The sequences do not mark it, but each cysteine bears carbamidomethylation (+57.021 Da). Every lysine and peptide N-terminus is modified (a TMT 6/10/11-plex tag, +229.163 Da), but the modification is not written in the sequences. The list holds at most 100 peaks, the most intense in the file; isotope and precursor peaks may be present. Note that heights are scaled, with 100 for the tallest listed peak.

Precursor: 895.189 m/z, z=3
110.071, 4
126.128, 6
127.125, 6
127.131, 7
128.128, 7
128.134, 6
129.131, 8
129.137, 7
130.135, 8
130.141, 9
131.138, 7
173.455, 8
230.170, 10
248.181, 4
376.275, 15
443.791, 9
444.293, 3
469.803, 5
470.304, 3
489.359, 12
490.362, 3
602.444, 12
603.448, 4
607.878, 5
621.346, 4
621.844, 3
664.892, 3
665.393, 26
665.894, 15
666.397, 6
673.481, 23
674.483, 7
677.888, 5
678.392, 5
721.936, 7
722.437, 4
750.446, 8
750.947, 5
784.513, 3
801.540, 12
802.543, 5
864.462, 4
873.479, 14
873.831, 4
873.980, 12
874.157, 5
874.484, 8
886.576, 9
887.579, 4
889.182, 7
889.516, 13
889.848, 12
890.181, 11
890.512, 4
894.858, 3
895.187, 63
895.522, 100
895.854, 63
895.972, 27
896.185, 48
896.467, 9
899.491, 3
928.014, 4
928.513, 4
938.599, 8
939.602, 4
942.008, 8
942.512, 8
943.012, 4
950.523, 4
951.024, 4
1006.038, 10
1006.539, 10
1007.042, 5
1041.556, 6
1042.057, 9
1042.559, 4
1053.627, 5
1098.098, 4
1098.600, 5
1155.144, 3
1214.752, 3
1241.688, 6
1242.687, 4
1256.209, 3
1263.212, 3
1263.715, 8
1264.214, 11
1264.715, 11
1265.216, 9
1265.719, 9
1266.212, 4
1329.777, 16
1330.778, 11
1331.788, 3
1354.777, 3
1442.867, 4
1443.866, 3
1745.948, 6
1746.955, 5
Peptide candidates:
  AKLDSLQDIGMDHQALLK: almost certain
Monoisotopic mass: 2682.5347 Da
Intensity explained: 85%
Protein's organism: Homo sapiens
Observed mass: 2682.545 Da
Residues whose order the peaks leave open: A1-D4, S5-Q7
Fragment matches:
- y1, 376.28
- y2, 489.36
- y3, 602.44
- y4, 673.48
- y5, 801.54
- y6, 938.60
- y6^2+, 469.80
- y7, 1053.63
- y9, 1241.69
- y9^2+, 621.35
- y10, 1354.78
- y10^2+, 677.89
- y14^2+, 899.49
- b4, 886.58
- b4^2+, 443.79
- b7, 1214.75
- b7^2+, 607.88
- b8, 1329.78
- b8^2+, 665.39
- b9, 1442.87
- b9^2+, 721.94
- b10^2+, 750.45
- b12, 1745.95
- b12^2+, 873.48
- b13^2+, 942.01
- b14^2+, 1006.04
- b15^2+, 1041.56
- b16^2+, 1098.10
- y5-NH3, 784.51
- prec-H2O^3+, 889.18
- prec-NH3^3+, 889.52
- prec^3+, 895.19
- Imm-H, 110.07
- intact tag, 230.17
- tag reporter, 126.13
- tag reporter, 127.13
- tag reporter, 127.13
- tag reporter, 128.13
- tag reporter, 128.13
- tag reporter, 129.13
- tag reporter, 129.14
- tag reporter, 130.14
- tag reporter, 130.14
- tag reporter, 131.14
- b4^2+ isotope, 444.29
- y6^2+ isotope, 470.30
- y2 isotope, 490.36
- y3 isotope, 603.45
- y9^2+ isotope, 621.84
- b8^2+ isotope, 665.89
- b8^2+ 2nd isotope, 666.40
- y4 isotope, 674.48
- y10^2+ isotope, 678.39
- b9^2+ isotope, 722.44
- b10^2+ isotope, 750.95
- y5 isotope, 802.54
- b12^2+ isotope, 873.98
- b12^2+ 2nd isotope, 874.48
- b4 isotope, 887.58
- prec-NH3^3+ isotope, 889.85
- prec-NH3^3+ 2nd isotope, 890.18
- prec-NH3^3+ 3rd isotope, 890.51
- prec^3+ isotope, 895.52
- prec^3+ 2nd isotope, 895.85
- prec^3+ 3rd isotope, 896.19
- y6 isotope, 939.60
- b13^2+ isotope, 942.51
- b13^2+ 2nd isotope, 943.01
- b14^2+ isotope, 1006.54
- b14^2+ 2nd isotope, 1007.04
- b15^2+ isotope, 1042.06
- b15^2+ 2nd isotope, 1042.56
- b16^2+ isotope, 1098.60
- y9 isotope, 1242.69
- b8 isotope, 1330.78
- b8 2nd isotope, 1331.79
- b9 isotope, 1443.87
- b12 isotope, 1746.96

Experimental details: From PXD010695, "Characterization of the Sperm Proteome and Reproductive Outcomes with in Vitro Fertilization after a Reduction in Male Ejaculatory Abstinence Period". The sample comes from Homo sapiens. The sample: material: sperm from semen; clinical group: normal. Cleavage enzyme: trypsin. The peptide ions were fragmented by HCD; the mass spectrometer was Orbitrap Fusion.